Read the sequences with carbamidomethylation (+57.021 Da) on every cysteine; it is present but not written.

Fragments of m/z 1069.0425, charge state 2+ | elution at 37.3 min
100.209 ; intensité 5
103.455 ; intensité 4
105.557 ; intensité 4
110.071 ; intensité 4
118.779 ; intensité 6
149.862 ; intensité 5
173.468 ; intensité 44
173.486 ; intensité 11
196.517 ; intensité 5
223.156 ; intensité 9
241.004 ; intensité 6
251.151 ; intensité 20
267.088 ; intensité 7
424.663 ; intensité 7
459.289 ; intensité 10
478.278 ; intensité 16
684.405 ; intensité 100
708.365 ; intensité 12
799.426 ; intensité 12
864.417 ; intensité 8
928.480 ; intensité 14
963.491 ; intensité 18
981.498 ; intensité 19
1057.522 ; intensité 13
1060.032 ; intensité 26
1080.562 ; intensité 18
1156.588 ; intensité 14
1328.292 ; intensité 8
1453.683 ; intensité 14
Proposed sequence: HLNLTESSVVEEDPQLQAK [99%]
Chemical formula: C91H149N25O34
Calculated mass: 2136.0699 Da
Error: +0.3 ppm
Bonds covered: 9 of 18
Protein: Uncharacterized protein (SJAG_01815, B6JYZ2)
Taxon: Schizosaccharomyces japonicus
Order not shown by the fragments: H1-L2, N3-L4, T5-E6, S7-V9, P14-Q15, L16-K19
Fragment annotation: imm. H = 110.071, a2+ = 223.156, b2+ = 251.151, y4+ = 459.289, b4+ = 478.278, y6+ = 684.405, b6+ = 708.365, y7+ = 799.426, b8-H2O+ = 864.417, y8+ = 928.480, b9-H2O+ = 963.491, b9+ = 981.498, y9+ = 1057.522, prec-H2O++ = 1060.032, b10+ = 1080.562, y10+ = 1156.588, b13+ = 1453.683

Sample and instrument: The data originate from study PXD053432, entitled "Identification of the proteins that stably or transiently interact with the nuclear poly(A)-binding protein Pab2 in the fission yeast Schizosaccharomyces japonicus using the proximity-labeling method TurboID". Organism of origin: Schizosaccharomyces japonicus. Sample details: material: vegetative cells; genotype: Pab2-TurboID fusion; treatment: bait: Pab2-TurboID proximity labeling; extract: streptavidin enrichment of biotinylated proteins. The protein sample was treated with trypsin for digestion. Spectra were acquired by HCD fragmentation; the instrument was Orbitrap Fusion.